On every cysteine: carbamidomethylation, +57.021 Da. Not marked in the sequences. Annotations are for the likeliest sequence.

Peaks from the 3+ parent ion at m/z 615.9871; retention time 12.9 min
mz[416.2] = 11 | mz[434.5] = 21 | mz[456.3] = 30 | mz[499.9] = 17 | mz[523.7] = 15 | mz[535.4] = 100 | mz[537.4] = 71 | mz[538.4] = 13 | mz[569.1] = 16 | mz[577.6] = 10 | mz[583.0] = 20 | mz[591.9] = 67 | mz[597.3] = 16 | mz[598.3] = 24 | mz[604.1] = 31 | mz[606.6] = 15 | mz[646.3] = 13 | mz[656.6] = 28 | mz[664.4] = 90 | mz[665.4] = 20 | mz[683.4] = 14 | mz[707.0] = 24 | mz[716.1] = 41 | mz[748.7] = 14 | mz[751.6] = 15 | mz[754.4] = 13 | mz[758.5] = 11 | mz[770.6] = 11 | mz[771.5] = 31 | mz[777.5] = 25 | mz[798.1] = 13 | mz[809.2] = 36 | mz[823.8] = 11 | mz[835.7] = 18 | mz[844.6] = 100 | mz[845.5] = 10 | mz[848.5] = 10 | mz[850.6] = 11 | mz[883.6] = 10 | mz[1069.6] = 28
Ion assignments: 416.2 b5, 434.5 y4, 499.9 b10^2+, 535.4 y5, 583.0 b12-H2O^2+, 591.9 b12^2+, 656.6 b13^2+, 664.4 y6, 665.4 y6 isotope, 707.0 b14^2+ or y13-H2O^2+, 716.1 y13^2+, 751.6 y14^2+, 770.6 b8, 777.5 y7, 798.1 b16-H2O^2+, 809.2 y15^2+, 844.6 y16^2+, 848.5 y8, 850.6 b17^2+, 883.6 b9, 1069.6 b11
Likeliest peptide: SAADAPKELDALETTVSK - 0.99
Modifications: none; Molecular formula: C78H132N20O31; Monoisotopic mass: 1844.9367 Da; Backbone bonds with an ion: 12 of 17; Protein's organism: Chlamydomonas reinhardtii; Specificity: one end was not made by the enzyme; Order not fixed by the main ion series: S1-A2, P6-E8, T15-S17

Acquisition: The sample originates from Chlamydomonas reinhardtii. Sample conditions: material: cells; extract: anti-FLAG co-immunoprecipitate, gel band, in-gel trypsin digest. Digested with trypsin. The instrument was LTQ Orbitrap, and the fragmentation method was CID. Fragment masses are of low resolution, good to about 0.5 m/z.